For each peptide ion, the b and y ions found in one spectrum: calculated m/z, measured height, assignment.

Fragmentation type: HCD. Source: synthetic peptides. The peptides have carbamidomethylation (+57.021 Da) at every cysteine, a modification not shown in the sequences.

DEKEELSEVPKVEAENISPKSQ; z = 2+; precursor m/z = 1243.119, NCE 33
m/z=147.08; i=56; ion=y1
m/z=234.11; i=236; ion=y2
m/z=245.08; i=102; ion=b2
m/z=362.20; i=247; ion=y3
m/z=373.17; i=159; ion=b3
m/z=459.26; i=1000; ion=y4
m/z=502.21; i=372; ion=b4
m/z=546.29; i=334; ion=y5
m/z=631.26; i=330; ion=b5
m/z=744.34; i=145; ion=b6
m/z=773.42; i=76; ion=y7
m/z=831.37; i=60; ion=b7
m/z=902.46; i=40; ion=y8
m/z=960.42; i=66; ion=b8
m/z=973.49; i=56; ion=y9
m/z=1059.48; i=121; ion=b9

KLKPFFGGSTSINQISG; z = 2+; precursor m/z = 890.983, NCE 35
m/z=163.07; i=519; ion=y2
m/z=242.19; i=1000; ion=b2
m/z=276.16; i=107; ion=y3
m/z=370.28; i=944; ion=b3
m/z=438.26; i=80; ion=b8 2+
m/z=532.30; i=311; ion=b10 2+
m/z=575.82; i=462; ion=b11 2+
m/z=632.36; i=244; ion=b12 2+
m/z=689.38; i=930; ion=b13 2+
m/z=753.41; i=952; ion=b14 2+
m/z=761.47; i=483; ion=b6
m/z=818.49; i=134; ion=b7
m/z=875.51; i=229; ion=b8
m/z=962.55; i=219; ion=b9
m/z=1063.59; i=167; ion=b10
m/z=1150.63; i=551; ion=b11
m/z=1263.71; i=507; ion=b12
m/z=1377.75; i=361; ion=b13
m/z=1505.81; i=103; ion=b14

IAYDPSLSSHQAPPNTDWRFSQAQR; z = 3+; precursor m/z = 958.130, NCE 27
m/z=175.12; i=68; ion=y1
m/z=185.13; i=310; ion=b2
m/z=463.22; i=193; ion=b4
m/z=539.78; i=972; ion=y8 2+
m/z=647.30; i=59; ion=b6
m/z=760.39; i=101; ion=b7
m/z=801.89; i=1000; ion=y13 2+
m/z=837.41; i=491; ion=y14 2+
m/z=901.44; i=212; ion=y15 2+
m/z=969.97; i=180; ion=y16 2+
m/z=1013.49; i=168; ion=y17 2+
m/z=1057.00; i=255; ion=y18 2+
m/z=1078.55; i=107; ion=y8
m/z=1113.54; i=75; ion=y19 2+
m/z=1157.06; i=82; ion=y20 2+
m/z=1205.59; i=504; ion=y21 2+
m/z=1270.61; i=160; ion=b12
m/z=1344.63; i=86; ion=y23 2+

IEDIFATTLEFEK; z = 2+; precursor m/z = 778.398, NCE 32
m/z=147.11; i=82; ion=y1
m/z=243.13; i=399; ion=b2
m/z=276.16; i=54; ion=y2
m/z=358.16; i=1000; ion=b3
m/z=423.22; i=213; ion=y3
m/z=471.24; i=57; ion=b4
m/z=552.27; i=156; ion=y4
m/z=618.31; i=14; ion=b5
m/z=665.35; i=92; ion=y5
m/z=766.40; i=166; ion=y6
m/z=867.45; i=303; ion=y7
m/z=891.45; i=20; ion=b8
m/z=938.48; i=458; ion=y8
m/z=1085.55; i=676; ion=y9
m/z=1198.64; i=105; ion=y10
m/z=1313.66; i=286; ion=y11
m/z=1442.70; i=61; ion=y12

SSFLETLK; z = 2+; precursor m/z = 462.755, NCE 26
m/z=147.11; i=135; ion=y1
m/z=175.07; i=632; ion=b2
m/z=260.20; i=86; ion=y2
m/z=302.19; i=12; ion=y5 2+
m/z=322.14; i=91; ion=b3
m/z=361.24; i=216; ion=y3
m/z=375.72; i=380; ion=y6 2+
m/z=419.24; i=48; ion=y7 2+
m/z=435.22; i=19; ion=b4
m/z=490.29; i=510; ion=y4
m/z=564.27; i=4; ion=b5
m/z=603.37; i=875; ion=y5
m/z=665.31; i=3; ion=b6
m/z=750.44; i=1000; ion=y6
m/z=837.47; i=143; ion=y7

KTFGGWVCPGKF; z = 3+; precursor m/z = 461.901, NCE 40
m/z=166.09; i=243; ion=y1
m/z=224.63; i=141; ion=y4 2+
m/z=230.15; i=56; ion=b2
m/z=294.18; i=407; ion=y2
m/z=304.65; i=67; ion=y5 2+
m/z=351.20; i=425; ion=y3
m/z=377.22; i=33; ion=b3
m/z=434.24; i=45; ion=b4
m/z=448.26; i=1000; ion=y4
m/z=491.26; i=210; ion=b5
m/z=608.29; i=224; ion=y5
m/z=677.34; i=570; ion=b6
m/z=707.35; i=22; ion=y6
m/z=776.41; i=130; ion=b7

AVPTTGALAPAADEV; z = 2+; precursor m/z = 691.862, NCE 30
m/z=118.09; i=109; ion=y1
m/z=171.11; i=102; ion=b2
m/z=247.13; i=85; ion=y2
m/z=362.16; i=80; ion=y3
m/z=433.19; i=67; ion=y4
m/z=504.23; i=32; ion=y5
m/z=598.32; i=157; ion=b7
m/z=601.28; i=1000; ion=y6
m/z=672.32; i=324; ion=y7
m/z=711.40; i=198; ion=b8
m/z=782.44; i=336; ion=b9

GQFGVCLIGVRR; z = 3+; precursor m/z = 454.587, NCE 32
m/z=175.12; i=107; ion=y1
m/z=186.09; i=224; ion=b2
m/z=244.16; i=12; ion=y4 2+
m/z=300.70; i=13; ion=y5 2+
m/z=333.16; i=12; ion=b3
m/z=357.24; i=33; ion=y6 2+
m/z=437.26; i=244; ion=y7 2+
m/z=486.79; i=103; ion=y8 2+
m/z=487.31; i=84; ion=y4
m/z=515.30; i=657; ion=y9 2+
m/z=588.84; i=1000; ion=y10 2+
m/z=594.32; i=4; ion=b11 2+
m/z=600.39; i=33; ion=y5
m/z=713.48; i=21; ion=y6
m/z=873.51; i=30; ion=y7

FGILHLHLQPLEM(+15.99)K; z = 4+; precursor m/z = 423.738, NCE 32
m/z=147.11; i=525; ion=y1
m/z=205.10; i=194; ion=b2
m/z=284.67; i=33; ion=b5 2+
m/z=294.15; i=659; ion=y2
m/z=317.17; i=496; ion=y5 2+
m/z=318.18; i=189; ion=b3
m/z=353.87; i=135; ion=b9 3+
m/z=409.74; i=800; ion=b7 2+
m/z=423.19; i=739; ion=y3
m/z=431.27; i=30; ion=b4
m/z=466.28; i=291; ion=b8 2+
m/z=515.95; i=40; ion=b13 3+
m/z=530.31; i=498; ion=b9 2+
m/z=536.27; i=438; ion=y4
m/z=562.81; i=46; ion=y9 2+
m/z=568.32; i=188; ion=b5
m/z=631.34; i=38; ion=y10 2+
m/z=633.33; i=1000; ion=y5
m/z=681.41; i=264; ion=b6
m/z=687.88; i=100; ion=y11 2+
m/z=818.47; i=529; ion=b7
m/z=874.47; i=31; ion=y7
m/z=931.55; i=178; ion=b8
m/z=1011.53; i=41; ion=y8